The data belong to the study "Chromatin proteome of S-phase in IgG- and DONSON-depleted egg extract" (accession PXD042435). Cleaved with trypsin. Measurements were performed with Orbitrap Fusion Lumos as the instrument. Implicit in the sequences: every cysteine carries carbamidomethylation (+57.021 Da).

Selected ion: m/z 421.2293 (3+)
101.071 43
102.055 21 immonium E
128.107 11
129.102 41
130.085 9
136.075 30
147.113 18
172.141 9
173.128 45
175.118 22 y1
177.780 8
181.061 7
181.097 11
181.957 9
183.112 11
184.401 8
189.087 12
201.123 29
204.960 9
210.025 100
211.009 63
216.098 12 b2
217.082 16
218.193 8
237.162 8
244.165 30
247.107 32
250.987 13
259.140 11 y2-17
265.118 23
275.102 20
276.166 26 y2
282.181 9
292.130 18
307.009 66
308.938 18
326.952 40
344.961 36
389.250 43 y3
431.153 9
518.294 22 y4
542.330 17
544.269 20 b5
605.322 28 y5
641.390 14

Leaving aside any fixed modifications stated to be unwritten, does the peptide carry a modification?
None to report.

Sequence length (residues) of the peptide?
It has 11 residues.

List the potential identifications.
NTKAEISELTR
Confidence in the match: 99%

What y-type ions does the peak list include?
y1, y2, y3, y4 and y5.

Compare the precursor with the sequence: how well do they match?
The calculated m/z equals 421.2297; accordingly, the error equals -1.0 ppm.

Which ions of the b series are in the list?
b2 and b5.

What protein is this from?
Keratin, type II cytoskeletal 8 (krt8.L, A0A974DRN8), residues 310 to 320.